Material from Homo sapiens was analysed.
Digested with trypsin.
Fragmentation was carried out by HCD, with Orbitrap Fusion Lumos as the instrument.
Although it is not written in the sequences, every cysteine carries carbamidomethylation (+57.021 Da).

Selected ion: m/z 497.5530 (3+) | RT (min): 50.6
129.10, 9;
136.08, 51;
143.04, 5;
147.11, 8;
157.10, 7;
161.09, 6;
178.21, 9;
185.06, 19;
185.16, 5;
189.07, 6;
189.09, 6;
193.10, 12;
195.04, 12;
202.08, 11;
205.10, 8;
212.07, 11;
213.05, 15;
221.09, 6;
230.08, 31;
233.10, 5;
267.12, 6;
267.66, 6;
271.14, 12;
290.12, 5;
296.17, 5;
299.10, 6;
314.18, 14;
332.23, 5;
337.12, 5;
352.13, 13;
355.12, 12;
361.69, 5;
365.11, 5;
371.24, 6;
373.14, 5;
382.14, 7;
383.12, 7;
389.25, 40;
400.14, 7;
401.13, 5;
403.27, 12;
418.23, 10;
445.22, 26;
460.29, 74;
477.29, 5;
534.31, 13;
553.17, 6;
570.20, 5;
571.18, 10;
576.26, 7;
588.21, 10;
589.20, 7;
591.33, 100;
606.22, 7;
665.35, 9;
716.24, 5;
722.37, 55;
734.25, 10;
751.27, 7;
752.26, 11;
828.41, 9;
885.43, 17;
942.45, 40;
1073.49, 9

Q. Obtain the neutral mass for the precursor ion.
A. M = (m/z − 1.00728) × 3 = 1489.637 Da.

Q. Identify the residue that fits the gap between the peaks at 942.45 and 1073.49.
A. The gap is 131.04, which matches methionine (M), residue mass 131.04.

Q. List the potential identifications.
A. DNSTMGYMMAK[GG]K (0.98)

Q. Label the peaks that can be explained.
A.
129.10 y1-H2O
136.08 imm Y
147.11 y1
161.09 int ST-CO
189.07 int MG
189.09 int ST
193.10 int GY-CO
202.08 a2
205.10 int TM-CO
212.07 b2-H2O
213.05 b2-NH3
221.09 int GY
230.08 b2
233.10 int TM
290.12 int TMG
296.17 y4^2
299.10 b3-H2O
314.18 int AK[GG]
352.13 int MGY
361.69 y5^2
371.24 y2-H2O
389.25 y2
400.14 b4-H2O
401.13 b4-NH3
445.22 int MAK[GG]
460.29 y3
576.26 int MMAK[GG]
588.21 b6-H2O
589.20 b6-NH3
591.33 y4
606.22 b6
722.37 y5
751.27 b7-H2O
752.26 b7-NH3
885.43 y6
942.45 y7
1073.49 y8

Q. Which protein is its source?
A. Heat shock protein HSP 90-beta (HSP90AB1, P08238), residues 613 to 624; number of other genes with the same peptide: 1.

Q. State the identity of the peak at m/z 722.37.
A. The peak at m/z 722.37 is the ion y5, which here means the last 5 residues (MMAKK), charge 1+.

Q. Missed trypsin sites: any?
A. Count: 0.